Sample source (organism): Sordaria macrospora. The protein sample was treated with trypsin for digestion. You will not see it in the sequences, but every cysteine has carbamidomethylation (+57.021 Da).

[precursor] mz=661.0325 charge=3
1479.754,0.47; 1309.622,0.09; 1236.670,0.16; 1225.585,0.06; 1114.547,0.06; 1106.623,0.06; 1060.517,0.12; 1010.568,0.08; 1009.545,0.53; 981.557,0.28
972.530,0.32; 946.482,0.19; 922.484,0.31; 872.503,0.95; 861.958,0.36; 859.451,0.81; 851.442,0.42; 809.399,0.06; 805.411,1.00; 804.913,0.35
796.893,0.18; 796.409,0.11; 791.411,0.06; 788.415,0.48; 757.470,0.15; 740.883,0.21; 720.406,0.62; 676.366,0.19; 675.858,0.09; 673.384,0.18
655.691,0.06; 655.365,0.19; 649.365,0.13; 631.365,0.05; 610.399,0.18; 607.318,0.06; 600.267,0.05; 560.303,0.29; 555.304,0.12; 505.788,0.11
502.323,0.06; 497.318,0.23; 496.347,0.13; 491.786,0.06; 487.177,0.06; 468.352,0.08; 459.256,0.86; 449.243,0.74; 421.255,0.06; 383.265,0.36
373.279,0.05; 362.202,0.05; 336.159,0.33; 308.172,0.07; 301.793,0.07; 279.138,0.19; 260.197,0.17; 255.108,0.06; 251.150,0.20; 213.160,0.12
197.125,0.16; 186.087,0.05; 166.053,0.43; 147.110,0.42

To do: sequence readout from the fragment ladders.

Precursor record: m/z 661.0325 | charge 3+ | neutral mass 1980.076 Da.

y ions: C-terminus first, starting mass water plus a proton (19.018):
y1 147.110: +128.092 = K
y2 260.197: +113.087 = L/I
y3 373.279: +113.082 = L/I
y4 502.323: +129.044 = E
y5 631.365: +129.042 = E
y7 859.451: +228.086 = a gap that could be M + P, or N + N
y8 972.530: +113.079 = L/I
From the last y ion up to MH+: 1008.55 = an open gap

b ladder (N-terminus first), start = proton (1.007):
b? 497.318: +496.311 = an open gap
b? 610.399: +113.081 = L/I
b? 757.470: +147.071 = F
b? 872.503: +115.033 = D
b? 1009.545: +137.042 = H
b? 1236.670: +227.125 = a gap that could be A + R, or L/I + N, or Q + V
b? 1479.754: +243.084 = a gap that could be D + Q, or E + N, or G + W

Joining the ladders at b 1236.670 and y 859.451: 114.03 = N
Joining the ladders at b 1236.670 and y 631.365: 114.06 = N

Putting the steps together: [gap 496.311]LFDHLNNEELLK. This is not a full sequence. Each L may be isoleucine.

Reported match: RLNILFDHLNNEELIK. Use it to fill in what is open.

- RLNI: calculated 496.312, observed 496.311
Calculated mass 1980.079 Da; observed 1980.076 Da.

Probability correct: 99%
Ions assigned: 147.110 is y1 +K | 260.197 is y2 +I | 373.279 is y3 +L | 502.323 is y4 +E | 631.365 is y5 +E | 859.451 is y7 +NN | 972.530 is y8 +L | 555.304 is y9^2 +H | 497.318 is b4 | 610.399 is b5 +L | 757.470 is b6 +F | 872.503 is b7 +D | 1009.545 is b8 +H | 1236.670 is b10 +LN | 675.858 is b11^2 +N | 1479.754 is b12 +E | 804.913 is b13^2 +E | 796.409 is b13-NH3^2 | 981.557 is a8 | 655.365 is parent-NH3^3 | 487.177 is internal NNEE
Further peaks fit a co-eluting peptide: LHGLLDAMANSADLTPSQK (3+), giving 251.150 is b2 | 308.172 is b3 | 362.202 is y3 | 421.255 is b4 | 459.256 is y4 | 560.303 is y5 | 649.365 is b6 | 673.384 is y6 | 720.406 is b7 | 788.415 is y7 | 851.442 is b8 | 922.484 is b9 | 946.482 is y9 | 1060.517 is y10 | 1309.622 is b13